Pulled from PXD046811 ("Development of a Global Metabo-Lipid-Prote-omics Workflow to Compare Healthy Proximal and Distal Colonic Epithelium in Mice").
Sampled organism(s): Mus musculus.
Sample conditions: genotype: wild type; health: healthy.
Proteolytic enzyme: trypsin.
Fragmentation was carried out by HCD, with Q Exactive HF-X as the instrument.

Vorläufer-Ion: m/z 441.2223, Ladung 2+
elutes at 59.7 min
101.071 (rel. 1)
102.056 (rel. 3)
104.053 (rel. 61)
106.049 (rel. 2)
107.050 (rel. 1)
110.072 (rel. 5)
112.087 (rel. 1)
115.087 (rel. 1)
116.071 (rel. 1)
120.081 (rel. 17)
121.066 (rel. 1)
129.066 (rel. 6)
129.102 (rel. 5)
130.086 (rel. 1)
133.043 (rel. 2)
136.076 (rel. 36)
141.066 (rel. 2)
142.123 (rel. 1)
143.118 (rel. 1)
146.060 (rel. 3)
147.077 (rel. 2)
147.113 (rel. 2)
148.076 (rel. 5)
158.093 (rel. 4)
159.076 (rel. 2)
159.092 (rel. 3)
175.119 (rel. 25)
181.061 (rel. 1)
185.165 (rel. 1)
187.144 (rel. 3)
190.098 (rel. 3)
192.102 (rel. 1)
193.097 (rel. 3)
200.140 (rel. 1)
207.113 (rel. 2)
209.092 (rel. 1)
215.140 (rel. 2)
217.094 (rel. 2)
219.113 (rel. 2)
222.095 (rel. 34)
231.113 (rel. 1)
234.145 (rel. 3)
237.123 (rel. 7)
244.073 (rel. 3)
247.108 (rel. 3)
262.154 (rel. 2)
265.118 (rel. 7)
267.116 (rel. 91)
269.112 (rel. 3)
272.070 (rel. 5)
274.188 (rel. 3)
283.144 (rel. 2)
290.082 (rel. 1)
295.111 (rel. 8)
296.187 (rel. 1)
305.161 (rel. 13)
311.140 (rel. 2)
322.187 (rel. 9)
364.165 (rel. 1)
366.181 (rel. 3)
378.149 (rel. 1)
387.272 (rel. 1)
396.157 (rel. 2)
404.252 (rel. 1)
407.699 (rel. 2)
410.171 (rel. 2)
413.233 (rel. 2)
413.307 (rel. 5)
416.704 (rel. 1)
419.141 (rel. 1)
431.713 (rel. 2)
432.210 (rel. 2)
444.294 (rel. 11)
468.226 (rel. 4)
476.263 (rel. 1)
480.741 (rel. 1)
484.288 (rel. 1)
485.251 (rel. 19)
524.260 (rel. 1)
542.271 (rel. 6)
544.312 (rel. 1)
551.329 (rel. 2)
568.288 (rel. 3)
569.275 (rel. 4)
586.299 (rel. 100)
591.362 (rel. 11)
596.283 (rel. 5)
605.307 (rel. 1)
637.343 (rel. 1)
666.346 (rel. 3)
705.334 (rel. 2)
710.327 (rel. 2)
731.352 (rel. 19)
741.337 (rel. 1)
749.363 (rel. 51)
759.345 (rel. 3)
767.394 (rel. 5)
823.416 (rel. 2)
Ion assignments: 175.119 y1+ +R, 274.188 y2+ +V, 387.272 y3+ +L, 444.294 y4+ +G, 591.362 y5+ +F, 296.187 y5++, 290.082 b2+ +EC[Carbamidomethyl], 158.093 y1-NH3+, 272.070 b2-H2O+, 419.141 b3-H2O+, 102.056 a1+, 431.713 p-H2O++, 432.210 p-NH3++, 112.087 R-NH3 immonium, 120.081 F immonium, 133.043 C(cam) immonium
Possible identities:
1. EC[Carbamidomethyl]FGLVR via the M+1 peak, 0.75
2. another sequence or form, 0.25
Measured neutral mass: 880.430 Da (M+1 peak)